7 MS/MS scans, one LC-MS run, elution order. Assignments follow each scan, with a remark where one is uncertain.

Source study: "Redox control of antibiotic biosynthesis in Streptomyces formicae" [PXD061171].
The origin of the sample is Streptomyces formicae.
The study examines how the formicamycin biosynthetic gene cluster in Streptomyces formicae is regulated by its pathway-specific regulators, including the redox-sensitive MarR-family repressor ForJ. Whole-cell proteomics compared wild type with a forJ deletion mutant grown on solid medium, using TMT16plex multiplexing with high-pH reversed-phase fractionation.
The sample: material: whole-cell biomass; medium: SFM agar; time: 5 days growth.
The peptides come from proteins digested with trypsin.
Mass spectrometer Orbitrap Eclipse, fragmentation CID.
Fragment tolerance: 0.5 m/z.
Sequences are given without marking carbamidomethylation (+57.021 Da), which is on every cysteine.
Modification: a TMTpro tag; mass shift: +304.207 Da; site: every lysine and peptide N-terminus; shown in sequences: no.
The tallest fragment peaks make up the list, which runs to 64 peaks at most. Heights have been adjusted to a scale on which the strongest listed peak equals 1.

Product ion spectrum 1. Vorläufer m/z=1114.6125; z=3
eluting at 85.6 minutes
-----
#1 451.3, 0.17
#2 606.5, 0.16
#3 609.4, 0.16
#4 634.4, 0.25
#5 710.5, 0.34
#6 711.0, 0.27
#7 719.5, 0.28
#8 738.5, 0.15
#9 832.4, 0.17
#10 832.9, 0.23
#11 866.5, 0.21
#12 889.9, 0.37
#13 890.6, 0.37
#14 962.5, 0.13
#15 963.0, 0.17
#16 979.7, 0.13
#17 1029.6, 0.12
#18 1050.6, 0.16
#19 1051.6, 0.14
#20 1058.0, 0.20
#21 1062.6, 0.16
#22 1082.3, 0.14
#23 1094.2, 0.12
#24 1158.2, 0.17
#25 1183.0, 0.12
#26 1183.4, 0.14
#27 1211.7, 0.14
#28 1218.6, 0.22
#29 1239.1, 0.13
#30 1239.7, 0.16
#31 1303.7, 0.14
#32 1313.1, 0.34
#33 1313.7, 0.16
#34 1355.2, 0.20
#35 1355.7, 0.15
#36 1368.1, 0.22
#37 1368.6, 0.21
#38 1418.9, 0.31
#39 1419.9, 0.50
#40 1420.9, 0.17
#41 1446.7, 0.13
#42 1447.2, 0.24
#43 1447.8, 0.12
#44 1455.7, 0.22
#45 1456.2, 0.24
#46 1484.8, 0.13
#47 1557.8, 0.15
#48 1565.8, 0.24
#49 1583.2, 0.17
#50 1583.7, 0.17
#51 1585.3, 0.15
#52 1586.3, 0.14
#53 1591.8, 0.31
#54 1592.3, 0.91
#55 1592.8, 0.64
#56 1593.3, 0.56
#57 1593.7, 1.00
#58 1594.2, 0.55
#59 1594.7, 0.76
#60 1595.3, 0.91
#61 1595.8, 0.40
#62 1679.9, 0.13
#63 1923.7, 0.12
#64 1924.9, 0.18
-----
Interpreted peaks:
m/z 451.3: y1
m/z 866.5: y6
m/z 1418.9: y12
m/z 1355.2: y23^2
m/z 634.4: b3
m/z 1484.8: b10
m/z 963.0: b14^2
m/z 1239.1: b20^2
m/z 1368.1: b23^2
m/z 1446.7: b25^2
m/z 1303.7: y11-18
m/z 606.5: a3
Rank 1: TIDPHECLDVPTQLPGVVTVSATGVK
How sure: low
Other candidates: none found

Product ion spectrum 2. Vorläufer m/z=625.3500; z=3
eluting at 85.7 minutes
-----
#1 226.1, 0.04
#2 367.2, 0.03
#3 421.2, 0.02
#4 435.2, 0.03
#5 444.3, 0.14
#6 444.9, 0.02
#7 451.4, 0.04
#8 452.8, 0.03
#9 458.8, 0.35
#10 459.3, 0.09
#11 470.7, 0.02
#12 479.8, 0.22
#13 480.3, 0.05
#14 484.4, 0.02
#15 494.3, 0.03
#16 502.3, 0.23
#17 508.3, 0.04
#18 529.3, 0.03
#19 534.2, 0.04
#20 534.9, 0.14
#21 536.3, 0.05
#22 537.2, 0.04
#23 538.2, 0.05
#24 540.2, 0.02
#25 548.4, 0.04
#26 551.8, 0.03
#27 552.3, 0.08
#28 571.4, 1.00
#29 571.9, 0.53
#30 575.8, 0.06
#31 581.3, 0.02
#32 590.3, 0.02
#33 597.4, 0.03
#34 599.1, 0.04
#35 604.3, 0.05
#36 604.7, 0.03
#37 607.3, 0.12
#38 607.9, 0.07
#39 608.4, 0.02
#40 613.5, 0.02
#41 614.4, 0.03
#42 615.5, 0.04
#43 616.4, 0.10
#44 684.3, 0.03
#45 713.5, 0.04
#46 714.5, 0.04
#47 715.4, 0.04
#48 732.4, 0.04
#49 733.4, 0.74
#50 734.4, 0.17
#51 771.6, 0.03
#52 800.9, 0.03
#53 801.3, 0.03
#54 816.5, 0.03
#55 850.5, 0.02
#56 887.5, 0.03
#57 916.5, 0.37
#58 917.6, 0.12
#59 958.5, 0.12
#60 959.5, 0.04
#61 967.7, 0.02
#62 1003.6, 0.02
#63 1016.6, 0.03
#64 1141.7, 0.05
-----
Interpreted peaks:
m/z 916.5: y8
m/z 458.8: y8^2
m/z 494.3: y9^2
m/z 1141.7: y11
m/z 571.4: y11^2
m/z 604.3: b3
m/z 733.4: b4
m/z 887.5: b6
m/z 444.3: b6^2
m/z 958.5: b7
m/z 479.8: b7^2
m/z 850.5: b14^2
m/z 616.4: y5-17
m/z 734.4: b4 13C
m/z 917.6: y8 13C
m/z 959.5: b7 13C
Rank 1: ADLEPGAPADFVLVR
How sure: fairly high
Other candidates: none found
Chemical formula: C79[13C]7H137N19[15N]2O25; Error: +0.6 ppm; Matched intensity: 58%; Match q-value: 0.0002; Protein match: Cytosine deaminase (KY5_6834c, A0A291QJV0); Species: Streptomyces formicae

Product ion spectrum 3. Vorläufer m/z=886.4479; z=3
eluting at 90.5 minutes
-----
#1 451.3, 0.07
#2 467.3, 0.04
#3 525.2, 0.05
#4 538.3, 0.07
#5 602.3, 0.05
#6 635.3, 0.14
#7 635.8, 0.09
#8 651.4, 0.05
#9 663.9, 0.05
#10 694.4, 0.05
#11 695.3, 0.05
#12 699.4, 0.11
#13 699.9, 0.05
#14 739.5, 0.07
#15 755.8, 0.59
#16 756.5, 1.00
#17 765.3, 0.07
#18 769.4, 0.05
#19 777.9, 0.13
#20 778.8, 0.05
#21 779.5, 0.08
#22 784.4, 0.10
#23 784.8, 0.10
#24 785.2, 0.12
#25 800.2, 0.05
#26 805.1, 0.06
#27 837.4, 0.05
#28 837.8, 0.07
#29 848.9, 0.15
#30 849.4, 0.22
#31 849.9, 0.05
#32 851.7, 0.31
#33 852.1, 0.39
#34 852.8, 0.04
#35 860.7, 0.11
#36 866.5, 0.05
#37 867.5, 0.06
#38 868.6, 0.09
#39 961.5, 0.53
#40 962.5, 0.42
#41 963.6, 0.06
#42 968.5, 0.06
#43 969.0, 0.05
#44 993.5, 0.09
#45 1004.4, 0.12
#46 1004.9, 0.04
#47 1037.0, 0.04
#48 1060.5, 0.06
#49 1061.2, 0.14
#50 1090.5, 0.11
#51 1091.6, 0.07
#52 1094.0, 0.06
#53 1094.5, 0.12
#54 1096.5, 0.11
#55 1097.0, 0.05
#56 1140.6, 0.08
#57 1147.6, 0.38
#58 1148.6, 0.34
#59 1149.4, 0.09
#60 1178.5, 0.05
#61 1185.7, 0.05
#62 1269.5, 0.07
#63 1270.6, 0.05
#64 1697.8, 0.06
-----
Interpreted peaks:
m/z 467.3: y3
m/z 538.3: y4
m/z 651.4: y5
m/z 961.5: y9
m/z 1090.5: y10
m/z 1147.6: y11
m/z 739.5: b4
m/z 867.5: b5
m/z 1140.6: b7
m/z 1269.5: b8
m/z 635.3: b8^2
m/z 699.4: b9^2
m/z 755.8: b10^2
m/z 784.8: b11^2
m/z 848.9: b12^2
m/z 968.5: b15^2
m/z 1004.4: b16^2
m/z 1060.5: b17^2
m/z 1096.5: b18^2
m/z 1091.6: y10 13C
m/z 1148.6: y11 13C
m/z 1270.6: b8 13C
Rank 1: YEAAQCLEQLGEPAAALAEYR
How sure: high
Other candidates: none found
Chemical formula: C110[13C]7H182N28[15N]2O38S; Error: +3.4 ppm; Matched intensity: 41%; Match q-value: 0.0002; Protein match: non-specific serine/threonine protein kinase (KY5_3300c, A0A291Q9T1); Species: Streptomyces formicae

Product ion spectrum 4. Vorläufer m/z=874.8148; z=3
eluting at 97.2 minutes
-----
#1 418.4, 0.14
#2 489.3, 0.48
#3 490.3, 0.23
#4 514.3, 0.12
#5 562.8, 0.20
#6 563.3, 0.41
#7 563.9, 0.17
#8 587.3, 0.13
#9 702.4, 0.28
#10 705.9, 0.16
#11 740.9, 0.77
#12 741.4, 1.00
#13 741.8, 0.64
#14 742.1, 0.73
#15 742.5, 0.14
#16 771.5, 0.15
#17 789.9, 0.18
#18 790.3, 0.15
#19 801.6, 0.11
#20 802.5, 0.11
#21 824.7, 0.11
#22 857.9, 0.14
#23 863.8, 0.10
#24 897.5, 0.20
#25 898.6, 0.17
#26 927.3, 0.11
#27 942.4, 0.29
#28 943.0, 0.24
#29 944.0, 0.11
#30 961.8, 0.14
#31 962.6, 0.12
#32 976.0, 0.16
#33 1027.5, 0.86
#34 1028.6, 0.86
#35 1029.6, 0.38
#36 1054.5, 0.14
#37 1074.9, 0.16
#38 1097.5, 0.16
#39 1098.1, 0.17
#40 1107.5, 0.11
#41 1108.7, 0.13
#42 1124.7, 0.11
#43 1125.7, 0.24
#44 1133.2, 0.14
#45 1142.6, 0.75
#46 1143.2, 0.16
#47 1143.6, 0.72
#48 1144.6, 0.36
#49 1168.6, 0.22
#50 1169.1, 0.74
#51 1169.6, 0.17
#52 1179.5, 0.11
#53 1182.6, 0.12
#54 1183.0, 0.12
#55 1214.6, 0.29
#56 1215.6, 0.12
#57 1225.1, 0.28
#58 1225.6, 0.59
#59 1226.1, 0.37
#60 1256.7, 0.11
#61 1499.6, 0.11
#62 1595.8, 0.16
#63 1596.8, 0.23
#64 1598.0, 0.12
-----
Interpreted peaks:
m/z 587.3: y5
m/z 702.4: y6
m/z 801.6: y7
m/z 1027.5: y9
m/z 514.3: y9^2
m/z 1142.6: y10
m/z 863.8: y15^2
m/z 418.4: b1
m/z 489.3: b2
m/z 897.5: b6
m/z 1124.7: b8
m/z 740.9: b11^2
m/z 1595.8: b12
m/z 1168.6: b19^2
m/z 1225.1: b20^2
m/z 562.8: y10-18^2 or b8^2
Rank 1: IAPPTINIENLDPEVDADIIR
How sure: fairly high
Other candidates: none found
Chemical formula: C110[13C]7H193N27[15N]2O38; Error: -0.4 ppm; Matched intensity: 28%; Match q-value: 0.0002; Protein match: 3-oxoacyl-[acyl-carrier-protein] synthase 2 (KY5_2468, A0A291Q7I7); Species: Streptomyces formicae

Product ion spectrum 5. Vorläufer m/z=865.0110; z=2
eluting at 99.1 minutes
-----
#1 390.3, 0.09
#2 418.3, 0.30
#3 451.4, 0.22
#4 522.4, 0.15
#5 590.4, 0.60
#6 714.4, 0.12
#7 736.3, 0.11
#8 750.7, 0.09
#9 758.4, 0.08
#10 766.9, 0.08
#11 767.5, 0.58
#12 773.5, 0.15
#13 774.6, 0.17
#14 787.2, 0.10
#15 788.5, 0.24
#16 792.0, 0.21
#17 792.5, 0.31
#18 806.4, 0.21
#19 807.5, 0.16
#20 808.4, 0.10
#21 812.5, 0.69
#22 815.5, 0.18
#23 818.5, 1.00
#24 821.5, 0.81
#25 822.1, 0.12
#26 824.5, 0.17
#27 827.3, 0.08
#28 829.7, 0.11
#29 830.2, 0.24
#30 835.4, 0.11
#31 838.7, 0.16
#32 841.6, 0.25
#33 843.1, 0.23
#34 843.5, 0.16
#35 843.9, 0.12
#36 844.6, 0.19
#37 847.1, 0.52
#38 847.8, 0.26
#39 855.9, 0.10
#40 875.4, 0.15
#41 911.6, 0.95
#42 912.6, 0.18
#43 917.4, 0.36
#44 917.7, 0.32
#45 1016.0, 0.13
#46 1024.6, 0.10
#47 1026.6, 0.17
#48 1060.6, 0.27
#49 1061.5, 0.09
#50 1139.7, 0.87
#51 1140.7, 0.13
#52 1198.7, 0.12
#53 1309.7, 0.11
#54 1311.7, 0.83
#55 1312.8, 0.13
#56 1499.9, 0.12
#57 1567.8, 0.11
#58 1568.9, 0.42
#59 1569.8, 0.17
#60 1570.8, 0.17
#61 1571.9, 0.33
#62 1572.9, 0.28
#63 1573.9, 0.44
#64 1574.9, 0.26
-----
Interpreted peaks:
m/z 812.5: y8
m/z 911.6: y9
m/z 1026.6: y10
m/z 1139.7: y11
m/z 1311.7: y13
m/z 590.4: b3
m/z 818.5: b5
m/z 917.4: b6
m/z 1198.7: b9
m/z 390.3: a1
m/z 418.3: y4 or b1
m/z 855.9: p-18^2
m/z 912.6: y9 13C
m/z 1140.7: y11 13C
m/z 1312.8: y13 13C
Rank 1: IGDLDVPALLAATR
How sure: high
Other candidates: none found
Chemical formula: C71[13C]7H134N18[15N]2O23; Error: -1.8 ppm; Matched intensity: 39%; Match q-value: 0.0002; Protein match: Salicylate hydroxylase (KY5_2781c, A0A291Q7W5); Species: Streptomyces formicae

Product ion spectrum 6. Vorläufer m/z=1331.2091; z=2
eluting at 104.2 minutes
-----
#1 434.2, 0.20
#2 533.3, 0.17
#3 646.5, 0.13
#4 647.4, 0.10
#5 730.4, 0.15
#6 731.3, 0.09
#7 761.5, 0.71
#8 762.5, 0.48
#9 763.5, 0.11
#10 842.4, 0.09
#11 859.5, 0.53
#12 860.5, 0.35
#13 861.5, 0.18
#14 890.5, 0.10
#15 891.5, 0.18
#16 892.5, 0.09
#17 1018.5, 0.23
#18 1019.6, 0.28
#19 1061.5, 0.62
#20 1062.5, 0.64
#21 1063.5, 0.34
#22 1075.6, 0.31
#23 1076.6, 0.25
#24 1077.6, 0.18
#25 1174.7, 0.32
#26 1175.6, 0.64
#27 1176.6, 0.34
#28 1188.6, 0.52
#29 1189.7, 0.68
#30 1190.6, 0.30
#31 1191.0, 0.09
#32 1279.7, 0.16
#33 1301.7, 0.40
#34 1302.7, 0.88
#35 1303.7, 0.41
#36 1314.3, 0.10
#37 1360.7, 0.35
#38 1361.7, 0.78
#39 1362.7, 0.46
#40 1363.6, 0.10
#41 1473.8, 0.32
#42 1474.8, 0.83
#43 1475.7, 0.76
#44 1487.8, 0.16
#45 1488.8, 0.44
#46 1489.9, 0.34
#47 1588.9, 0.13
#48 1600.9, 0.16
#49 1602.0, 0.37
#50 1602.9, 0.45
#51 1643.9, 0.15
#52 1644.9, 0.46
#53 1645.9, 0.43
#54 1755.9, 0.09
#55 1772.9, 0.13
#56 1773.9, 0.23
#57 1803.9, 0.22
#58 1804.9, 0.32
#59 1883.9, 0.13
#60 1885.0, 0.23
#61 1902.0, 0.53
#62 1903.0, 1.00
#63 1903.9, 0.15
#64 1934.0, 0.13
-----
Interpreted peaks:
m/z 730.4: y7
m/z 859.5: y8
m/z 1061.5: y10
m/z 1174.7: y11
m/z 1360.7: y12
m/z 1473.8: y13
m/z 1643.9: y15
m/z 434.2: b1
m/z 533.3: b2
m/z 646.5: b3
m/z 761.5: b4
m/z 890.5: b5
m/z 1018.5: b6
m/z 1075.6: b7
m/z 1188.6: b8
m/z 1301.7: b9
m/z 1487.8: b10
m/z 1600.9: b11
m/z 842.4: y8-17
m/z 1883.9: y17-17
m/z 731.3: y7 13C
m/z 860.5: y8 13C
m/z 1076.6: b7 13C
Rank 1: EVLDEQGILWISDEVQTGLGR
How sure: high
Other candidates: none found
Chemical formula: C111[13C]7H190N28[15N]2O39; Error: +2.0 ppm; Matched intensity: 30%; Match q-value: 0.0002; Protein match: alanine--glyoxylate transaminase (KY5_6702, A0A291QIU6); Species: Streptomyces formicae

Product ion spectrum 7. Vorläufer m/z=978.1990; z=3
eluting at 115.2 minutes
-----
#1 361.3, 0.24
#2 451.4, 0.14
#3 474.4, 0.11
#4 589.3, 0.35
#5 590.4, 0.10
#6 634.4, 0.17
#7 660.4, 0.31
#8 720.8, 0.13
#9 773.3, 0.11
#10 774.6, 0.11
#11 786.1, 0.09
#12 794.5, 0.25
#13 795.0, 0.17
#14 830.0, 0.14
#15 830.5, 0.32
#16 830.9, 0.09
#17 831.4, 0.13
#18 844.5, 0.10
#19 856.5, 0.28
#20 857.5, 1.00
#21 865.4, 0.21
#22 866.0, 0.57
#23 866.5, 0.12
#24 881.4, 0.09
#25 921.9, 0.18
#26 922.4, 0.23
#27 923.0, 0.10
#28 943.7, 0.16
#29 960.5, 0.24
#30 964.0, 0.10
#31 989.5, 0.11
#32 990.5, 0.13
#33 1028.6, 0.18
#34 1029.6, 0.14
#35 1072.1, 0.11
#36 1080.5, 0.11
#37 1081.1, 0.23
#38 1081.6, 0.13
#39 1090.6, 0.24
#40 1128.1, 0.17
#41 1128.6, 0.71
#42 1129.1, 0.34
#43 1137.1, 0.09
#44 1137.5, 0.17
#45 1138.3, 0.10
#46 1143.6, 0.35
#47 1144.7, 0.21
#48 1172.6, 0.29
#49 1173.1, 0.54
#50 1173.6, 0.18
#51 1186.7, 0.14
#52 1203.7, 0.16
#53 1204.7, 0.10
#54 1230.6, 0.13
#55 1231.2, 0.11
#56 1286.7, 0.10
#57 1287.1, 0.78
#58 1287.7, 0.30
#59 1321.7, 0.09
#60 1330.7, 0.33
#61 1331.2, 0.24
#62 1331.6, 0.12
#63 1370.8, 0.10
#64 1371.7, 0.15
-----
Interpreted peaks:
m/z 361.3: y3
m/z 474.4: y4
m/z 589.3: y5
m/z 660.4: y6
m/z 989.5: y9
m/z 1090.6: y10
m/z 1203.7: y11
m/z 634.4: b3
m/z 844.5: b5
m/z 1028.6: b7
m/z 1143.6: b8
m/z 794.5: b12^2
m/z 830.0: b13^2
m/z 866.0: b14^2
m/z 1080.5: b18^2
m/z 1137.1: b19^2
m/z 1172.6: b20^2
m/z 1230.6: b21^2
m/z 1287.1: b22^2
m/z 1128.1: b19-18^2
m/z 1370.8: b24-18^2
m/z 773.3: y7 or y15-18^2
m/z 856.5: y8-18 or b14-18^2
m/z 590.4: y5 13C
m/z 1029.6: b7 13C
m/z 1144.7: b8 13C
m/z 1204.7: y11 13C
Rank 1: DITPLLADPEAFAALTDTLADLSVR
How sure: high
Other candidates: none found
Chemical formula: C125[13C]7H215N29[15N]2O43; Error: -0.5 ppm; Matched intensity: 43%; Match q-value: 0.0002; Protein match: Adenine phosphoribosyltransferase (apt, A0A291Q492); Species: Streptomyces formicae